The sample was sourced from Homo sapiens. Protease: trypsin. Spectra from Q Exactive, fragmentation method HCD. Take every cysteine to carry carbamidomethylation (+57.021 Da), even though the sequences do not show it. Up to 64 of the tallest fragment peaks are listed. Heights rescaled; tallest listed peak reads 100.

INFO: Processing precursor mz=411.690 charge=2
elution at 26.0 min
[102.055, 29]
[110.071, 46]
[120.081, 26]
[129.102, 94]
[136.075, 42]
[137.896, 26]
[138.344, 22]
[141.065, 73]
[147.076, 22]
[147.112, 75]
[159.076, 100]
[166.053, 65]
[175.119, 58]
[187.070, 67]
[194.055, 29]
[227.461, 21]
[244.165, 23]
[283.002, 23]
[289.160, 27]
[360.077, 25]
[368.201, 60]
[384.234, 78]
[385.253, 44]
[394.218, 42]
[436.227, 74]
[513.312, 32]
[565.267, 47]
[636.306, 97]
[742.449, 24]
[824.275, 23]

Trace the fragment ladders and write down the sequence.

The uncharged mass of the precursor at m/z 411.690 (2+) is 821.365 Da.

From a start of water plus a proton (19.018), the y ions read from the C-terminal end:
y1 175.119: +156.101 = R
y2 289.160: +114.041 = N
y3 436.227: +147.067 = F
y4 565.267: +129.040 = E
y5 636.306: +71.039 = A
Difference between MH+ and the last y ion: 186.07 = a gap that could be W, or A + D, or E + G

Sequence with mass gaps: [186.07]AEFNR.

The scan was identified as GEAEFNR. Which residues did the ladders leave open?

GE weighs 186.064, for the gap of 186.07.
Whole peptide: calculated 821.367 Da, measured 821.365.

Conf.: very high, 99%
Fragment ions: y1 = 175.119, y2 = 289.160, y3 = 436.227, y4 = 565.267, y5 = 636.306, b2 = 187.070, a2 = 159.076, immonium E = 102.055, immonium F = 120.081